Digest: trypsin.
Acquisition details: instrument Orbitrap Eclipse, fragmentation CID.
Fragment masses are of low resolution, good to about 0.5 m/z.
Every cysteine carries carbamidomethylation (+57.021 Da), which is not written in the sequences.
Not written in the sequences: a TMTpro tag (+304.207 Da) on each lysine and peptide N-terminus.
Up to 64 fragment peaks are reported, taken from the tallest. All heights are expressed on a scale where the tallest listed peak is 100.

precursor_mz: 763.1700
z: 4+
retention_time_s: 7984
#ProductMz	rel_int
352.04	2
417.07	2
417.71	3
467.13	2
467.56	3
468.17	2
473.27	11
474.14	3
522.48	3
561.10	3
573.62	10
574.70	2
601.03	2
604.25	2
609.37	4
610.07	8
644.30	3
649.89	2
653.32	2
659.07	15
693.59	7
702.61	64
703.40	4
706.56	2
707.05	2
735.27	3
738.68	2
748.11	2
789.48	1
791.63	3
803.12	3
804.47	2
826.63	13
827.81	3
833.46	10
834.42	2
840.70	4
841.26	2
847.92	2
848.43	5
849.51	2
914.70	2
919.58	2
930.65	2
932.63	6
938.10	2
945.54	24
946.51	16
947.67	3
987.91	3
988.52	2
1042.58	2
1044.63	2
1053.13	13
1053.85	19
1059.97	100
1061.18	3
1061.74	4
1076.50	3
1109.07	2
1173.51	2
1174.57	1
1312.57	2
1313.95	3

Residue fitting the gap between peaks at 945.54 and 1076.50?
Subtraction gives 130.96, which matches the residue mass of methionine (M) (131.04).

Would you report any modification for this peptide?
Negative.

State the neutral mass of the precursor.
Using (m/z − 1.00728) × 4, the mass is 3048.651 Da.

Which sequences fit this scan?
LAVNMVPFPRLHFFMPGFAPLTSR
Reliability: very strong, 99%

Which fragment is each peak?
473.27 -> y9²⁺; 573.62 -> y5; 574.70 -> y5 M+1; 610.07 -> b13³⁺; 644.30 -> y6; 659.07 -> b14³⁺; 702.61 -> b4 or b15³⁺; 791.63 -> y7; 826.63 -> b19³⁺; 833.46 -> b5; 834.42 -> b5 M+1; 840.70 -> b12²⁺; 848.43 -> y8; 849.51 -> y8 M+1; 932.63 -> b6; 945.54 -> y9; 946.51 -> y9 M+1; 1053.13 -> b15²⁺; 1059.97 -> y18²⁺; 1076.50 -> y10

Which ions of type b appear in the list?
b5, b6, b12, b13, b14, b15 and b19.

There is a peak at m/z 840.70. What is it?
For m/z 840.70, the assignment is b12²⁺: the first 12 residues (LAVNMVPFPRLH), charge 2+.